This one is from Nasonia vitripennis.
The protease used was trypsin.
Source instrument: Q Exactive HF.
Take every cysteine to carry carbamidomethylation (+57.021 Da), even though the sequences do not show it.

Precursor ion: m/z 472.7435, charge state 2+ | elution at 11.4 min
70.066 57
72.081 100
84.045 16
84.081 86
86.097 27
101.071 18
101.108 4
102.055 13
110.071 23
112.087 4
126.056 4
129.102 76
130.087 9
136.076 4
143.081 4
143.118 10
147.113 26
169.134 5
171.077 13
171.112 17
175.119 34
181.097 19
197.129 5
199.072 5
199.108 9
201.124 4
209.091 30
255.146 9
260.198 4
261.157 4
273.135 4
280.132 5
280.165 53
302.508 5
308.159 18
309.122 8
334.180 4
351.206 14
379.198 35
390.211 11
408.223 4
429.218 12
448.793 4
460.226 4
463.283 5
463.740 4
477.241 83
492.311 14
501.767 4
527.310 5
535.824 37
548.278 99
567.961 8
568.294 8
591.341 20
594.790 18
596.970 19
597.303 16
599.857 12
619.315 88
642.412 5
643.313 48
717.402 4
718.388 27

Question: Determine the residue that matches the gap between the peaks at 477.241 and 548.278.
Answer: The two peaks differ by 71.037; this matches alanine (A), residue mass 71.037.

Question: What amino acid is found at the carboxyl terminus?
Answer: Arginine, written R.

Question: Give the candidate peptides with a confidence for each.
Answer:
- EPVAASTNR - very high

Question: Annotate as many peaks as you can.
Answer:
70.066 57 imm(P)
72.081 100 imm(V)
84.045 16 imm(E-H2O)
84.081 86 ?
86.097 27 ?
101.071 18 ?
101.108 4 ?
102.055 13 a1
110.071 23 ?
112.087 4 imm(R-NH3)
126.056 4 ?
129.102 76 ?
130.087 9 ?
136.076 4 ?
143.081 4 internal AA
143.118 10 internal VA-CO
147.113 26 ?
169.134 5 internal PV-CO
171.077 13 ?
171.112 17 internal VA
175.119 34 y1
181.097 19 ?
197.129 5 internal PV
199.072 5 ?
199.108 9 a2
201.124 4 ?
209.091 30 b2-H2O
255.146 9 ?
260.198 4 ?
261.157 4 ?
273.135 4 ?
280.132 5 ?
280.165 53 ?
302.508 5 ?
308.159 18 b3-H2O
309.122 8 ?
334.180 4 ?
351.206 14 ?
379.198 35 b4-H2O
390.211 11 y3
408.223 4 y8 2+
429.218 12 ?
448.793 4 ?
460.226 4 ?
463.283 5 ?
463.740 4 p-H2O 2+
477.241 83 y4
492.311 14 ?
501.767 4 ?
527.310 5 ?
535.824 37 ?
548.278 99 y5
567.961 8 ?
568.294 8 ?
591.341 20 ?
594.790 18 ?
596.970 19 ?
597.303 16 ?
599.857 12 ?
619.315 88 y6
642.412 5 ?
643.313 48 ?
717.402 4 ?
718.388 27 y7

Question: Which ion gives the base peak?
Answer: That peak, m/z 72.081, is imm(V): the immonium ion of valine.

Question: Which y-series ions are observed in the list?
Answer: y1, y3, y4, y5, y6, y7 and y8.

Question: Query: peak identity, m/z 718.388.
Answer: The m/z 718.388 peak is y7, meaning the last 7 residues (VAASTNR), charge 1+.